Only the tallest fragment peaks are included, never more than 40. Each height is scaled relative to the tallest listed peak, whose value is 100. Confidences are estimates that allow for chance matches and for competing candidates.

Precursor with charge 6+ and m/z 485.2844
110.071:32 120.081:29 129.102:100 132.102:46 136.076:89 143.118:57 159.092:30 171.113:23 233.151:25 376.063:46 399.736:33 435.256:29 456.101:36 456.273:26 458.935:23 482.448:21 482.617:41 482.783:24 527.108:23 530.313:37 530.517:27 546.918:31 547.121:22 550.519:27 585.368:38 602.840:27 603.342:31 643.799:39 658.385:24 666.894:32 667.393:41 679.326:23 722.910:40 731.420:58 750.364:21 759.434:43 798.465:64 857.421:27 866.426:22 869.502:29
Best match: QRLKFRLNLYELKEGRQIKPYTL [strong]
Intensity explained: 38%
Bonds covered: 6 of 22
Protein match: Proteasome subunit beta type-3 (PSMB3, P49720)
Location: 65-87
Order not shown by the fragments: Q1-L9, L12-K13, E14-Y21
Marked peaks:
110.071 32 none
120.081 29 immonium F
129.102 100 none
132.102 46 y1
136.076 89 immonium Y
143.118 57 none
159.092 30 none
171.113 23 none
233.151 25 y2
376.063 46 none
399.736 33 none
435.256 29 none
456.101 36 none
456.273 26 none
458.935 23 none
482.448 21 precursor-17^6+
482.617 41 y12^3+
482.783 24 none
527.108 23 none
530.313 37 none
530.517 27 none
546.918 31 none
547.121 22 none
550.519 27 none
585.368 38 b9^2+
602.840 27 y10^2+
603.342 31 y5-18
643.799 39 none
658.385 24 b10-17^2+
666.894 32 b10^2+
667.393 41 b10^2+ M+1
679.326 23 none
722.910 40 b11-17^2+
731.420 58 b11^2+
750.364 21 none
759.434 43 none
798.465 64 none
857.421 27 none
866.426 22 none
869.502 29 none

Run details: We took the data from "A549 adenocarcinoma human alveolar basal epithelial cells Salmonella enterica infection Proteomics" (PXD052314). The study's record names Escherichia coli and Homo sapiens. Recorded for this sample: strain: A549; material: cells. The workflow contained no protease digestion step. Fragmentation by HCD; spectra measured on Orbitrap Exploris 480.